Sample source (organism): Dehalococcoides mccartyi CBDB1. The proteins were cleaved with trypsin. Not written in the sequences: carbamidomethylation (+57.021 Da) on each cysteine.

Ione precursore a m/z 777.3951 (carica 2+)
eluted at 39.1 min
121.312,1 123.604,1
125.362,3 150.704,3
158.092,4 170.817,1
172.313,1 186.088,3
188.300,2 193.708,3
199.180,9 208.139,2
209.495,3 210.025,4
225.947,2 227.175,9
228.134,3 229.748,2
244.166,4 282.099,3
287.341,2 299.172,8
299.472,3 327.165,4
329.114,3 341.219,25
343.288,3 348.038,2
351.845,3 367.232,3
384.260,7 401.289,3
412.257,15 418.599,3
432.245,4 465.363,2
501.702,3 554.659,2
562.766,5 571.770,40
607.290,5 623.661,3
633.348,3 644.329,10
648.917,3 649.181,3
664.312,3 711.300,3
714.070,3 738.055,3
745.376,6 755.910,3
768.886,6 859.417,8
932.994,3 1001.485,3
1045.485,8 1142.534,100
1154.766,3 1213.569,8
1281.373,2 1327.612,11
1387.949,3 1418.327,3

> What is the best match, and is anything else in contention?
LLNAPGENTPDSTPK, probability 0.99

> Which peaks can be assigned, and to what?
158.092: NA-CO internal; 186.088: NA internal; 199.180: a(2); 227.175: b(2); 228.134: LN internal; 244.166: y(2); 299.172: LNA internal; 341.219: b(3); 384.260: a(4); 412.257: b(4); 432.245: y(4); 562.766: y(11)-H2O 2+; 571.770: y(11) 2+; 607.290: y(12) 2+; 644.329: y(6); 664.312: y(13) 2+; 745.376: y(7); 768.886: precursor-NH3 2+; 859.417: y(8); 1045.485: y(10); 1142.534: y(11); 1213.569: y(12); 1327.612: y(13)

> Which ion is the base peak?
The signal at m/z 1142.534 corresponds to y(11), namely the last 11 residues (PGENTPDSTPK), charge 1+.

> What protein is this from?
Excisionase family DNA binding protein (cbdbA1412, A0A916KNC0), residues 106 to 120.

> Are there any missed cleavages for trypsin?
None.